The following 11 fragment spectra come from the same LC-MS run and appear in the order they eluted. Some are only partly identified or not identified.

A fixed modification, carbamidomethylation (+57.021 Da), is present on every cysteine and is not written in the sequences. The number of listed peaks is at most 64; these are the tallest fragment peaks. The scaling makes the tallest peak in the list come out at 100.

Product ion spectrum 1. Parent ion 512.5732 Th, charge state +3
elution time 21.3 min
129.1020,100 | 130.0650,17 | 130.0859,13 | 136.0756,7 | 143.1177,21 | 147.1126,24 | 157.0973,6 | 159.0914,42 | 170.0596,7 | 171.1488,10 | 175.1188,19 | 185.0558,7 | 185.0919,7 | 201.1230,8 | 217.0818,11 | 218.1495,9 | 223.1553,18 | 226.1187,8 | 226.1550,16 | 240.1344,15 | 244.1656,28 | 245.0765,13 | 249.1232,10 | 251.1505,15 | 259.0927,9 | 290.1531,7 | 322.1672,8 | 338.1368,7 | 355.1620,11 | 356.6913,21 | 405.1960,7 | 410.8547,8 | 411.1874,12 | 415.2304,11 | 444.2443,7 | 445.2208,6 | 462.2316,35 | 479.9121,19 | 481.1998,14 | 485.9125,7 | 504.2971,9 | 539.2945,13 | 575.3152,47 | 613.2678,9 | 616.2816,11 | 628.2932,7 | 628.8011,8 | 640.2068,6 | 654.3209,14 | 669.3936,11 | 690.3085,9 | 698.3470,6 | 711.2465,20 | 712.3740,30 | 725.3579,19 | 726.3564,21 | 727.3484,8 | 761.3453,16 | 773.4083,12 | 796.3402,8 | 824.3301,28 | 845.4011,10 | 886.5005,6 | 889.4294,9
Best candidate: S[+79.9663]RSDNALHLASER
Assignment confidence: 0.60
Also possible: SRS[+79.9663]DNALHLASER (0.40)
These differ only in where the modification sits.
Ions assigned (top candidate): 175.1188 -> y1; 356.6913 -> y6^2; 462.2316 -> y4; 479.9121 -> parent-98^3; 481.1998 -> b8^2; 575.3152 -> y5; 613.2678 -> b6-98; 640.2068 -> b5; 711.2465 -> b6; 712.3740 -> y6; 726.3564 -> b7-98; 796.3402 -> a7; 824.3301 -> b7

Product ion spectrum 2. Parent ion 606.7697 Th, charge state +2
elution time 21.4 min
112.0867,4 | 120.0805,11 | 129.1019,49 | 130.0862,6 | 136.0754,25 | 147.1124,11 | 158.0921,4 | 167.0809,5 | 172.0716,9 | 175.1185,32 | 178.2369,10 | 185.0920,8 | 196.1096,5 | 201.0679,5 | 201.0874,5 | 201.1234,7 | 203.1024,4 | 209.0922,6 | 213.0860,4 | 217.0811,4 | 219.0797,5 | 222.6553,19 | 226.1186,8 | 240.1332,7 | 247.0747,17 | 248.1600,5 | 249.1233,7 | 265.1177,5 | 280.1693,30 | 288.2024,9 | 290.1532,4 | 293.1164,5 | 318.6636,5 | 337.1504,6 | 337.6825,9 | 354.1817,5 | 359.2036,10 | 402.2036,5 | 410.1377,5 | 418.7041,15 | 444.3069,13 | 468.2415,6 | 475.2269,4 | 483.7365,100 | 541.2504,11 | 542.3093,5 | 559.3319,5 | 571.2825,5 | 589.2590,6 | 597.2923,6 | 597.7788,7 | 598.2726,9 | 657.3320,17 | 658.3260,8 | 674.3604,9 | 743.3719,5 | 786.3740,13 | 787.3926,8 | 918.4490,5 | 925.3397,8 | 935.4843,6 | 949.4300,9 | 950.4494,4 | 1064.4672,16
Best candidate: MDYEDDRLR
Assignment confidence: 0.99
Modified residues: none
Formula: C49H77N15O19S
Share of listed intensity explained: 52%
Ions assigned: 112.0867 -> immonium R-17; 136.0754 -> immonium Y; 158.0921 -> y1-17; 175.1185 -> y1; 219.0797 -> a2; 247.0747 -> b2; 280.1693 -> y4^2; 288.2024 -> y2; 337.6825 -> y5^2; 402.2036 -> y6^2; 410.1377 -> b3; 444.3069 -> y3; 475.2269 -> y7-17^2; 483.7365 -> y7^2; 541.2504 -> y8^2; 542.3093 -> y4-17; 559.3319 -> y4; 657.3320 -> y5-17; 674.3604 -> y5; 786.3740 -> y6-17; 925.3397 -> b7; 949.4300 -> y7-17; 1064.4672 -> y8-17

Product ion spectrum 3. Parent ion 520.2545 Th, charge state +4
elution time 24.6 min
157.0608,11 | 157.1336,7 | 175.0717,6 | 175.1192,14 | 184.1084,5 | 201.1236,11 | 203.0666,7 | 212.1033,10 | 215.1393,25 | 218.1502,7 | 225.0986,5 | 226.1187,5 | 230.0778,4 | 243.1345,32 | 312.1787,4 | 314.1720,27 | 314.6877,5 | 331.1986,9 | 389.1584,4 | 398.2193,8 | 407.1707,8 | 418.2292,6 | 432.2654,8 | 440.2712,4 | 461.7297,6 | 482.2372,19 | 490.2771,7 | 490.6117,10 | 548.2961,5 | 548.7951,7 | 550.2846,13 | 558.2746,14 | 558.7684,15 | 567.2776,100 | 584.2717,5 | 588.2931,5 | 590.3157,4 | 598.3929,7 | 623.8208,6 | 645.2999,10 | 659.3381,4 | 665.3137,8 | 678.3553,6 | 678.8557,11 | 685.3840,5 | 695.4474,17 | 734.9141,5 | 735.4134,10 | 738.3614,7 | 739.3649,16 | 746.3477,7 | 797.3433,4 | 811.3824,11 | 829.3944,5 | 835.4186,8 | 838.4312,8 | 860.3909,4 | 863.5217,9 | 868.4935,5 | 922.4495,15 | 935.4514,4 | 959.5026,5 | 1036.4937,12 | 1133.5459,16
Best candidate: VKGRS[+79.9663]DPYHATTGPLSPSK
Assignment confidence: 0.55
Also possible: VKGRSDPY[+79.9663]HATTGPLSPSK (0.35)
These differ only in where the modification sits.
Ions assigned (top candidate): 314.1720 -> y3-17; 314.6877 -> y6^2; 331.1986 -> y3; 418.2292 -> y4; 548.2961 -> y11^2; 678.3553 -> y13^2; 685.3840 -> y7
Probable second peptide in the scan: LEAIPNSGLDHTHR, 3+, precursor 520.60. Ions: 175.1192 -> y1; 243.1345 -> b2; 312.1787 -> y2; 550.2846 -> y4; 665.3137 -> y5; 835.4186 -> y7; 922.4495 -> y8; 1036.4937 -> y9; 1133.5459 -> y10

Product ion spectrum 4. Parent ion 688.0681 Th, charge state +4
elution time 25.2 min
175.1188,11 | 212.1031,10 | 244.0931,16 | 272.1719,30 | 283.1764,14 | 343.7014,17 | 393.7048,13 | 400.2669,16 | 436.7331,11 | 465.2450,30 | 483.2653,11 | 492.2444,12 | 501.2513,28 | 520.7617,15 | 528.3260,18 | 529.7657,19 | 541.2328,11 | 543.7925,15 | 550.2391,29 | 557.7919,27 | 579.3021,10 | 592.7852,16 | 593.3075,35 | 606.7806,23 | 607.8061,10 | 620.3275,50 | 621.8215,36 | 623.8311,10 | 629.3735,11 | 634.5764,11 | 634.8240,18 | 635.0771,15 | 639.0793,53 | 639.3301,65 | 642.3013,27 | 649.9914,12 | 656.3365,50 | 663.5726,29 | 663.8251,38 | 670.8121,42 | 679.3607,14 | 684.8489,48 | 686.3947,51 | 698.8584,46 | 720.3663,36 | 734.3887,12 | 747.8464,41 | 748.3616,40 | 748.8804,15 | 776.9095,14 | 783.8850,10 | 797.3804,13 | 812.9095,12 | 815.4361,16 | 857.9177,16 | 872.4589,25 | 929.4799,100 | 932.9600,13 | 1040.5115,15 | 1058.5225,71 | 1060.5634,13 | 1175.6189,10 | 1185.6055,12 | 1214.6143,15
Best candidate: GS[+79.9663]LSRHPS[+79.9663]SQLAGPGVEGGEGTQKPR
Assignment confidence: 0.30
Also possible: GSLS[+79.9663]RHPS[+79.9663]SQLAGPGVEGGEGTQKPR (0.25); GS[+79.9663]LSRHPSS[+79.9663]QLAGPGVEGGEGTQKPR (0.20); GSLS[+79.9663]RHPSS[+79.9663]QLAGPGVEGGEGTQKPR (0.20)
These differ only in where the modification sits.
Ions assigned (top candidate): 175.1188 -> y1; 212.1031 -> internal GPG; 244.0931 -> internal EGG; 272.1719 -> y2; 343.7014 -> y6^2; 400.2669 -> y3; 436.7331 -> y8^2; 465.2450 -> y9^2; 483.2653 -> b5-98; 520.7617 -> y10-18^2; 528.3260 -> y4; 529.7657 -> y10^2; 550.2391 -> b10-98^2; 579.3021 -> y11^2; 606.7806 -> b11-98^2; 607.8061 -> y12^2; 620.3275 -> b6-98; 629.3735 -> y5; 642.3013 -> b12-98^2; 656.3365 -> y13^2; 663.5726 -> parent-98^4; 663.8251 -> parent-98^4 isotope; 670.8121 -> b13-98^2; 684.8489 -> y14^2; 686.3947 -> y6; 720.3663 -> y15^2; 747.8464 -> b15-98^2; 776.9095 -> y16^2; 797.3804 -> b16-98^2; 815.4361 -> y7; 872.4589 -> y8; 929.4799 -> y9; 1040.5115 -> y10-18; 1058.5225 -> y10; 1214.6143 -> y12

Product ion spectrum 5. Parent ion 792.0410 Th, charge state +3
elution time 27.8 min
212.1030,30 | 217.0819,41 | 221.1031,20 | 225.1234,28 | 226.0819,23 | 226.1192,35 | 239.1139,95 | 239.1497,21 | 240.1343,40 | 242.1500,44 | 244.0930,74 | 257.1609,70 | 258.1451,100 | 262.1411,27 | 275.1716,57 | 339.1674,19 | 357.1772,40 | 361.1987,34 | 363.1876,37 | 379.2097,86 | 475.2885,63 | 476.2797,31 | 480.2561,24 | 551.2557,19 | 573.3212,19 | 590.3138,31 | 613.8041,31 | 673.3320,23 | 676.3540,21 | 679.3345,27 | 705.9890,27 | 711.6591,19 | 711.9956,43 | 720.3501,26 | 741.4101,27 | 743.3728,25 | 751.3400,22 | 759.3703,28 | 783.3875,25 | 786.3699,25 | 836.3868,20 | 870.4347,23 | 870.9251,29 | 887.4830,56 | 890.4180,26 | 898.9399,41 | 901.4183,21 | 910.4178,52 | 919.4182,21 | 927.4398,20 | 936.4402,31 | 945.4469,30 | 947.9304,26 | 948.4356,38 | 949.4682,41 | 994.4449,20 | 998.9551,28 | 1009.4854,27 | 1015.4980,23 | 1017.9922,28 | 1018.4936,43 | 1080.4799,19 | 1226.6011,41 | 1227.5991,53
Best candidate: LQHTGPADDGATRS[+79.9663]PSIDSIQK
Assignment confidence: 0.75
Also possible: LQHTGPADDGAT[+79.9663]RSPSIDSIQK (0.10)
These differ only in where the modification sits.
Ions assigned (top candidate): 225.1234 -> b2-17; 226.1192 -> internal GPA; 242.1500 -> b2; 244.0930 -> internal DGA; 257.1609 -> y2-18; 258.1451 -> y2-17; 275.1716 -> y2; 361.1987 -> b3-18; 379.2097 -> b3; 475.2885 -> y4; 480.2561 -> b4; 590.3138 -> y5; 711.6591 -> y20^3; 711.9956 -> y20^3 isotope; 720.3501 -> y13^2; 786.3699 -> parent-17^3; 870.4347 -> y17-98^2; 887.4830 -> y8; 898.9399 -> y18-98^2; 901.4183 -> b18-98^2; 910.4178 -> y17-18^2; 919.4182 -> y17^2; 947.9304 -> y18^2; 948.4356 -> y18^2 isotope; 949.4682 -> y19-98^2; 1017.9922 -> y20-98^2; 1018.4936 -> y20-98^2 isotope

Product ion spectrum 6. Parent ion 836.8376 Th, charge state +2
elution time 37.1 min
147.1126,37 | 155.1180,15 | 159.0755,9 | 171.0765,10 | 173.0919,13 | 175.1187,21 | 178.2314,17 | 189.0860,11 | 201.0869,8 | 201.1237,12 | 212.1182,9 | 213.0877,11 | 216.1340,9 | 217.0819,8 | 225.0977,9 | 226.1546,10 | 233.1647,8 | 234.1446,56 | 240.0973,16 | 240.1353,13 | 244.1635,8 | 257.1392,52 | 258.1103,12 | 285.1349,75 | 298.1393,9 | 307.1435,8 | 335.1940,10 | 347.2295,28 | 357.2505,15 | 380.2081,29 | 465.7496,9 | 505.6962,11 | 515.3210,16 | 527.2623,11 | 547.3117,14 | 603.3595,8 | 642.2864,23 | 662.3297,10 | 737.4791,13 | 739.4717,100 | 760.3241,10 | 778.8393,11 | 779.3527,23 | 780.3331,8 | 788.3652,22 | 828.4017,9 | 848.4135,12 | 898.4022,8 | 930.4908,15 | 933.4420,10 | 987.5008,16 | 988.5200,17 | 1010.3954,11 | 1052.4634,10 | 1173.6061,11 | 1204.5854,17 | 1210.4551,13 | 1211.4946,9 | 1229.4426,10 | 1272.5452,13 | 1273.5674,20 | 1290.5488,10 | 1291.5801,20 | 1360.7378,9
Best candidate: HFLEDS[+79.9663]SDDAELSK
Assignment confidence: 0.50
Also possible: HFLEDSS[+79.9663]DDAELSK (0.35)
These differ only in where the modification sits.
Ions assigned (top candidate): 147.1126 -> y1; 216.1340 -> y2-18; 234.1446 -> y2; 257.1392 -> a2; 285.1349 -> b2; 347.2295 -> y3; 380.2081 -> b3-18; 527.2623 -> b4; 547.3117 -> y5; 642.2864 -> b5; 662.3297 -> y6

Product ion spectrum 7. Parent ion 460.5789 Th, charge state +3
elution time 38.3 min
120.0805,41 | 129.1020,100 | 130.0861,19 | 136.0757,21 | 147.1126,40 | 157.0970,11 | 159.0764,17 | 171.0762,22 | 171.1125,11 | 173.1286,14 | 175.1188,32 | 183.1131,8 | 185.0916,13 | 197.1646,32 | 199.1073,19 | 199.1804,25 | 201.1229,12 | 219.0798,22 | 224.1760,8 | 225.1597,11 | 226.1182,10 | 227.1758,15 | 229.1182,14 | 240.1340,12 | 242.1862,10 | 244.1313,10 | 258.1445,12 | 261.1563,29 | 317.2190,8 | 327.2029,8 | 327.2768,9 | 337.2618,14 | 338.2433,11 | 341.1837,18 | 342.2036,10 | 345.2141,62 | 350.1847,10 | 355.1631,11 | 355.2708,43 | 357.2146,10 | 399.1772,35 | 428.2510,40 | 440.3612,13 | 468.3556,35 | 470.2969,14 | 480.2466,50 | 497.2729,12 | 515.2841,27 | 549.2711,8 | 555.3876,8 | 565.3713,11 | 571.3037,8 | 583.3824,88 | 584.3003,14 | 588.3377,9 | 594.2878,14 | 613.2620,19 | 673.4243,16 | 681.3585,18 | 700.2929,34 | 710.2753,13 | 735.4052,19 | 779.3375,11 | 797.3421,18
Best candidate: KLLLDPSST[+79.9663]PTK
Assignment confidence: 0.95
Modified residues: phosphorylation on T9
Formula: C58H103N14O22P
Share of listed intensity explained: 62%
Ions assigned: 129.1020 -> y1-18; 130.0861 -> y1-17; 147.1126 -> y1; 157.0970 -> internal PS-28; 171.1125 -> internal PT-28; 185.0916 -> internal PS; 199.1073 -> internal PT; 199.1804 -> internal LL-28; 201.1229 -> internal LD-28; 224.1760 -> b2-18; 225.1597 -> b2-17; 227.1758 -> internal LL; 229.1182 -> internal LD; 242.1862 -> b2; 258.1445 -> y5-98^2; 327.2029 -> y3-18; 327.2768 -> a3; 337.2618 -> b3-18; 338.2433 -> b3-17; 342.2036 -> internal LLD; 345.2141 -> y3; 350.1847 -> y7-98^2; 355.2708 -> b3; 399.1772 -> y7^2; 428.2510 -> y4-98; 440.3612 -> a4; 468.3556 -> b4; 515.2841 -> y5-98; 555.3876 -> a5; 565.3713 -> b5-18; 583.3824 -> b5; 613.2620 -> y5; 700.2929 -> y6; 779.3375 -> y7-18; 797.3421 -> y7

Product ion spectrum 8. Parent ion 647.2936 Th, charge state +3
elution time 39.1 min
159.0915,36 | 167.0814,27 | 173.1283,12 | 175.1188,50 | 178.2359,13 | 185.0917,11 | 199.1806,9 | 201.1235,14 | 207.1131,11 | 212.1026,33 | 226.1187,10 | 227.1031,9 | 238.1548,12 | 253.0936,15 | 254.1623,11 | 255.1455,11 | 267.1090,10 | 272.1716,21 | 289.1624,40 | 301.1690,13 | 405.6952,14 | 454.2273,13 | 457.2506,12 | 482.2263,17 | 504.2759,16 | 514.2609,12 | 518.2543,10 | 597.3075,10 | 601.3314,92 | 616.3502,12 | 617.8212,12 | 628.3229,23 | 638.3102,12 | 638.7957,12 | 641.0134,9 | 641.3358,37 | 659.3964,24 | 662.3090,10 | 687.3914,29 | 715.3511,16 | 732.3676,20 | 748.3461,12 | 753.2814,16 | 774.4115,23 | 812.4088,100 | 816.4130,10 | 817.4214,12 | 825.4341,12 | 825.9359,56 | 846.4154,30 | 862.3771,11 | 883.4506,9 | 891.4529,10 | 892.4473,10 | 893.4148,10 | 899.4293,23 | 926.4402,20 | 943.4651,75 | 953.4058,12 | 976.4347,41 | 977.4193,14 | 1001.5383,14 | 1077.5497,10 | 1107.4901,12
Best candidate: AKEVS[+79.9663]PM[+15.9949]SAPNMPSIER
Assignment confidence: 0.85
Also possible: AKEVSPM[+15.9949]S[+79.9663]APNMPSIER (0.05)
These differ only in where the modification sits.
Modified residues: phosphorylation on S5 and oxidation on M7
Formula: C77H131N22O30PS2
Share of listed intensity explained: 27%
Ions assigned (top candidate): 175.1188 -> y1; 301.1690 -> y5^2; 504.2759 -> y4; 601.3314 -> y5; 715.3511 -> y6-17; 732.3676 -> y6; 846.4154 -> y7; 899.4293 -> b9-98; 926.4402 -> y8-17; 943.4651 -> y8
Probable second peptide in the scan: HDNAEDAWNLKQEVDR, 3+, precursor 647.30. Ions: 253.0936 -> b2; 518.2543 -> y4; 753.2814 -> b7; 774.4115 -> y6; 1001.5383 -> y8

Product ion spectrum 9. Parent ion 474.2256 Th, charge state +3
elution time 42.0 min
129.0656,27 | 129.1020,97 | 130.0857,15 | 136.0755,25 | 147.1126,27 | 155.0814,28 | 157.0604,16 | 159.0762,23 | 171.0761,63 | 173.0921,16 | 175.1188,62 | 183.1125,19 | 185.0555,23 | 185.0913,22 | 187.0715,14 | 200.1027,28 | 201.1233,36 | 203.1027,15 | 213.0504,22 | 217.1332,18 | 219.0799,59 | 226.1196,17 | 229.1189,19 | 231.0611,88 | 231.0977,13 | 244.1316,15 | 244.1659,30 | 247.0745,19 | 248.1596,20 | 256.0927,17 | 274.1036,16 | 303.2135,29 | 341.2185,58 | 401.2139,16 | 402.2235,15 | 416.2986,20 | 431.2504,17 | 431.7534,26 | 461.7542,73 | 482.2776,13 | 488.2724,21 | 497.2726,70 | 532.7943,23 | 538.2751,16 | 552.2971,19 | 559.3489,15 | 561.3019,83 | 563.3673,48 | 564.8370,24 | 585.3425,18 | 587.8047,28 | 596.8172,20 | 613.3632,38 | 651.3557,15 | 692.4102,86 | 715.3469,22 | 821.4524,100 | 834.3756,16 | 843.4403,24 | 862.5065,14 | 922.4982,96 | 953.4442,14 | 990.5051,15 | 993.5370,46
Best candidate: DMSPFKGDMAPPK
Assignment confidence: 0.90
Modified residues: none
Formula: C62H97N15O19S2
Share of listed intensity explained: 19%
Ions assigned: 129.1020 -> y1-18; 130.0857 -> y1-17; 147.1126 -> y1; 219.0799 -> a2; 244.1659 -> y2; 247.0745 -> b2; 341.2185 -> y3; 587.8047 -> y11^2; 715.3469 -> y7; 843.4403 -> y8; 990.5051 -> y9

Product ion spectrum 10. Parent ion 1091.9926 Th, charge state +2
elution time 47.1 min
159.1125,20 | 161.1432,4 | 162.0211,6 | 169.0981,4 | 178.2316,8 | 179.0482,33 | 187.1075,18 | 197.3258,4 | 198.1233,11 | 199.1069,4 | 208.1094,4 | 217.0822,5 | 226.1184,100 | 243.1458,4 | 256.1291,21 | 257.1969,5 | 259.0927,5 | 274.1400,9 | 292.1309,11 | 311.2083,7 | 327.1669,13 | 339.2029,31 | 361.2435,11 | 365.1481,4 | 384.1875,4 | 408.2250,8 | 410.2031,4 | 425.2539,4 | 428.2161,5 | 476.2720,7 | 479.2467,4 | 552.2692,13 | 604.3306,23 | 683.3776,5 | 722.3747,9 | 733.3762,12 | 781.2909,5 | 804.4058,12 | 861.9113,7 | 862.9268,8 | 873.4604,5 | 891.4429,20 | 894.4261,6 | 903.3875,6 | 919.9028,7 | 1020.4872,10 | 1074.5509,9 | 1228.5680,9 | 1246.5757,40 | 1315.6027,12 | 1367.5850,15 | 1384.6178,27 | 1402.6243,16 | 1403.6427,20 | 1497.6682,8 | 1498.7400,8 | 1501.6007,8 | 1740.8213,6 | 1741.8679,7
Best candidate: SVSAPQISS[+79.9663]PEESAEGADTIK
Assignment confidence: 0.95
Also possible: SVSAPQIS[+79.9663]SPEESAEGADTIK (0.05)
These differ only in where the modification sits.
Modified residues: phosphorylation on S9
Formula: C87H144N23O40P
Share of listed intensity explained: 63%
Ions assigned (top candidate): 159.1125 -> a2; 169.0981 -> b2-18; 187.1075 -> b2; 198.1233 -> internal PQ-28; 217.0822 -> internal ES; 226.1184 -> internal PQ; 256.1291 -> b3-18; 259.0927 -> internal EE; 274.1400 -> b3; 327.1669 -> b4-18; 339.2029 -> internal PQI; 361.2435 -> y3; 384.1875 -> internal SAPQ; 476.2720 -> y4; 552.2692 -> b6-18; 604.3306 -> y6; 683.3776 -> b7; 733.3762 -> y7; 804.4058 -> y8; 891.4429 -> y9; 919.9028 -> y17^2; 1020.4872 -> y10; 1228.5680 -> y12-18; 1246.5757 -> y12; 1315.6027 -> y13-98; 1402.6243 -> y14-98; 1740.8213 -> y17-98

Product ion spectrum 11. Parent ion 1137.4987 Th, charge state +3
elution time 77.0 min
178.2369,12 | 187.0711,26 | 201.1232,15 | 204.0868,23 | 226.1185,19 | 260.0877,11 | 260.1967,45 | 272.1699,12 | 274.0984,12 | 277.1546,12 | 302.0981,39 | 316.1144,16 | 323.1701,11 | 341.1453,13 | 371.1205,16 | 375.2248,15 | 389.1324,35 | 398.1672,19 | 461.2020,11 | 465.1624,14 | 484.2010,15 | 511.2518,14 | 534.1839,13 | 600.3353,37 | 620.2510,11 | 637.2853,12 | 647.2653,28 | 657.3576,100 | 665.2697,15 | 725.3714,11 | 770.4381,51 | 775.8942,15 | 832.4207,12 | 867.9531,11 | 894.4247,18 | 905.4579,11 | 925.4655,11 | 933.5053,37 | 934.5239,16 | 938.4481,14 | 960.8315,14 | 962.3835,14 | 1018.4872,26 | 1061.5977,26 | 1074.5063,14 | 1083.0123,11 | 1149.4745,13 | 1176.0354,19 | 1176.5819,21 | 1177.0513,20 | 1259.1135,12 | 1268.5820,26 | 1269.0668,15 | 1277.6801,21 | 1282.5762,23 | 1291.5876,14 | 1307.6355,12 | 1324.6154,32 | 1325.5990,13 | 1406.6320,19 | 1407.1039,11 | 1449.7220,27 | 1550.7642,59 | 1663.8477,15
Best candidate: LSDGEYIS[+79.9663]DGEEGEDAITGDTDKYLGPQDLK
Assignment confidence: 0.98
Modified residues: phosphorylation on S8
Formula: C141H217N34O62P
Share of listed intensity explained: 68%
Ions assigned: 187.0711 -> internal GE; 201.1232 -> b2; 226.1185 -> internal PQ; 260.0877 -> internal SDG; 260.1967 -> y2; 277.1546 -> internal YI; 302.0981 -> internal DGE; 316.1144 -> internal GEE; 341.1453 -> internal PQD; 375.2248 -> y3; 389.1324 -> internal SDGE; 398.1672 -> internal GPQD; 465.1624 -> internal DGEY; 484.2010 -> b5-18; 600.3353 -> y5; 637.2853 -> a6; 647.2653 -> b6-18; 657.3576 -> y6; 665.2697 -> b6; 725.3714 -> y13^2; 770.4381 -> y7; 775.8942 -> y14^2; 832.4207 -> y15^2; 867.9531 -> y16^2; 925.4655 -> y17^2; 933.5053 -> y8; 1018.4872 -> y19^2; 1061.5977 -> y9; 1074.5063 -> y20-17^2; 1083.0123 -> y20^2; 1176.0354 -> y22^2; 1277.6801 -> y11; 1324.6154 -> y25-98^2; 1449.7220 -> y13; 1550.7642 -> y14; 1663.8477 -> y15

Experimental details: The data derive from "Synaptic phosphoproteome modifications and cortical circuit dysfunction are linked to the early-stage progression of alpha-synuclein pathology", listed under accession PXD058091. The analysed material came from Mus musculus. Recorded for this sample: strain: C57; material: sensorimotor cortex homogenate; treatment: alpha-synuclein preformed fibrils; time: 3 months post-injection; extract: phosphopeptide enrichment (PolyMAC). Protease used: trypsin. Fragmentation by HCD; spectra measured on Orbitrap Fusion Lumos.